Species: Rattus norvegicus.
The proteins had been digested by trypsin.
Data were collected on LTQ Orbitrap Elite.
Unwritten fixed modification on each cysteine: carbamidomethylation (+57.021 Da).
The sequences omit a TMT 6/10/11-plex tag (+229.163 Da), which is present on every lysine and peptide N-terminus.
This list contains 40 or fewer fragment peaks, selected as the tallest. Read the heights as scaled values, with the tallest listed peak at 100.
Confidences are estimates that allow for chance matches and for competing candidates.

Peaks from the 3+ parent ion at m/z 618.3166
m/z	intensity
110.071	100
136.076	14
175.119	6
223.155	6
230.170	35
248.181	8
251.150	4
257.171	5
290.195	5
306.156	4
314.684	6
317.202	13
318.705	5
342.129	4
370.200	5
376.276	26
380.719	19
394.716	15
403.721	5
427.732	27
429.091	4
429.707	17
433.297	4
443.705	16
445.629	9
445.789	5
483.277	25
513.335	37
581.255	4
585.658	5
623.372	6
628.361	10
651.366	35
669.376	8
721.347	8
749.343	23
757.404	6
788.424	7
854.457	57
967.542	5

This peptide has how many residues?
A total of 12 residues.

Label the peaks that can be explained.
m/z 376.276: y1 +K
m/z 513.335: y2 +H
m/z 257.171: y2^2+
m/z 628.361: y3 +D
m/z 314.684: y3^2+
m/z 757.404: y4 +E
m/z 854.457: y5 +P
m/z 427.732: y5^2+
m/z 967.542: y6 +L
m/z 317.202: b1 +S
m/z 581.255: b3 +PS[Phospho]
m/z 749.343: b5 +PA
m/z 443.705: b6^2+ +H
m/z 370.200: y4-18^2+
m/z 483.277: b3-98
m/z 651.366: b5-98
m/z 788.424: b6-98
m/z 394.716: b6-98^2+
m/z 721.347: a5
m/z 585.658: prec-98^3+
m/z 223.155: int HL-28
m/z 251.150: int HL
m/z 306.156: int PAH
m/z 342.129: int PED
m/z 110.071: Imm-H
m/z 230.170: intact tag

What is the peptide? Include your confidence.
SPS[Phospho]PAHLPEDHK
Chance of being right: 98%

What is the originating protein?
La ribonucleoprotein 4B (Larp4b, A0A8I6AUI4), residues 1573 to 1584.